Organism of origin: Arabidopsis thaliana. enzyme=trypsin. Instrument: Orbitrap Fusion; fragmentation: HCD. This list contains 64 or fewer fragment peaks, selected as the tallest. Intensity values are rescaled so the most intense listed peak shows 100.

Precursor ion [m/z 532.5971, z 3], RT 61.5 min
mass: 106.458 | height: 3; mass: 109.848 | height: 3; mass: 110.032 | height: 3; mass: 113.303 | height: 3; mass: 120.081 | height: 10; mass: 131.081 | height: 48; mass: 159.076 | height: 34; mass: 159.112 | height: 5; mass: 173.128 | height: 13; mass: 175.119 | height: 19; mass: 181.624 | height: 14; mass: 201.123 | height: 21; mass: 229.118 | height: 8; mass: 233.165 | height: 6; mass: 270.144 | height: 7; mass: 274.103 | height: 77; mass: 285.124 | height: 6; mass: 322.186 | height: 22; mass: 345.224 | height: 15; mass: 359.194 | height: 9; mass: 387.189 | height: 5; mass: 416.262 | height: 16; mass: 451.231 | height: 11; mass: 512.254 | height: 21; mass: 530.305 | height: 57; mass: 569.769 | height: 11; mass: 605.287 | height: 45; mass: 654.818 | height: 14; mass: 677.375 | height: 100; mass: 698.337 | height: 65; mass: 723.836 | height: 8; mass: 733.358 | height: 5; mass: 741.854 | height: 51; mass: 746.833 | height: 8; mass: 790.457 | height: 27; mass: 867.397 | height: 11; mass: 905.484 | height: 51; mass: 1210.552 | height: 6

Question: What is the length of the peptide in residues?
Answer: Peptide length = 14 residues.

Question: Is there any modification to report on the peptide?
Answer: None.

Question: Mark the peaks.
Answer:
immonium F 120.081
a(2)+ 173.128
y(1)+ 175.119
b(2)+ 201.123
b(3)-H2O+ 270.144
y(2)+ 322.186
y(3)+ 451.231
y(8)++ 512.254
y(9)++ 569.769
y(10)++ 605.287
y(11)++ 654.818
y(12)++ 698.337
y(13)++ 741.854
y(7)+ 867.397

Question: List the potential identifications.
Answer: LSSVADRPFGDEFR [99%]

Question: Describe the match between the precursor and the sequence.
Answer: The calculated value is m/z 532.5986, and the resulting error is -2.8 ppm.

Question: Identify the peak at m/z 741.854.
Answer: It is y(13)++ at m/z 741.854: the last 13 residues (SSVADRPFGDEFR), charge 2+.

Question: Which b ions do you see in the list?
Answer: b2.

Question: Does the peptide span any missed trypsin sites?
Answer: Missed sites: 0.